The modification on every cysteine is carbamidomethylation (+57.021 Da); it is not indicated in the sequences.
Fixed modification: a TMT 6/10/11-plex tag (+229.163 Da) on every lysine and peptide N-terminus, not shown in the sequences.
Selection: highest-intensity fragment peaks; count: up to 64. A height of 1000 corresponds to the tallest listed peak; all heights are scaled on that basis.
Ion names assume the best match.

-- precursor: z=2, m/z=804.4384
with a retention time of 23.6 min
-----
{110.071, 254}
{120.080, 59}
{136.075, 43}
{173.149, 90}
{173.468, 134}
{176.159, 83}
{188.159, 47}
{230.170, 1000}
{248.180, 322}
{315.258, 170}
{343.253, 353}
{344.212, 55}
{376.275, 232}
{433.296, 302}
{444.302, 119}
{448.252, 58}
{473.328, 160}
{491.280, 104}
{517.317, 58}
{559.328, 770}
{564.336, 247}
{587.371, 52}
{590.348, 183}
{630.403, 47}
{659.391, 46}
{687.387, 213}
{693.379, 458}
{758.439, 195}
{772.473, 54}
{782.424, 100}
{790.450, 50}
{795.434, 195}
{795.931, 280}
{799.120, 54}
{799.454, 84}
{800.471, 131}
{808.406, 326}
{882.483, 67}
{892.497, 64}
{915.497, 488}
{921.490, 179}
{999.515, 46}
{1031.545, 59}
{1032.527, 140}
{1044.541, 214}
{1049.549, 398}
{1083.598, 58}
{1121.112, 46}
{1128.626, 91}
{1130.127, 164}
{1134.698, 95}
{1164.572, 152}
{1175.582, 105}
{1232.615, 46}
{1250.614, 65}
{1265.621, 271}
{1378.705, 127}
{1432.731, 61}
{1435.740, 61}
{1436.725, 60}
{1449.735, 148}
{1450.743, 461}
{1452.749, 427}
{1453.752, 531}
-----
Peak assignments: 376.275 [y1 +K], 433.296 [y2 +G], 564.336 [y3 +M], 693.379 [y4 +E], 808.406 [y5 +D], 921.490 [y6 +L], 1049.549 [y7 +Q], 1164.572 [y8 +D], 1265.621 [y9 +T], 343.253 [b1 +L], 444.302 [b2 +T], 559.328 [b3 +D], 687.387 [b4 +Q], 800.471 [b5 +L], 915.497 [b6 +D], 1044.541 [b7 +E], 1175.582 [b8 +M], 1031.545 [y7-18], 1032.527 [y7-17], 315.258 [a1], 659.391 [a4], 772.473 [a5], 795.434 [precursor-18^2], 795.931 [precursor-17^2], 230.170 [whole tag]
Peptide matches:
1. LTDQLDEMGK - 0.99
Modifications: only the fixed ones
Precursor mass error: -1.2 ppm
Backbone bonds with an ion: 9 of 9
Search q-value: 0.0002
Protein match: Nucleoporin NSP1 (NSP1, G0SBQ3)
Taxon: Chaetomium thermophilum
Order taken from the database: none

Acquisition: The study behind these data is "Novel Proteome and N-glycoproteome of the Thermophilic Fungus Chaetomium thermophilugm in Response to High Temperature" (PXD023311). Organism(s): Thermochaetoides thermophila. The sample: strain: CGMCC 3.17990; material: mycelium; medium: CCM medium; time: 3 days growth; temperature: 30, 50 and 55 °C mixed in one TMT set; fraction: 9. For digestion, trypsin was used. The peptide ions were fragmented by HCD; the mass spectrometer was Q Exactive Plus.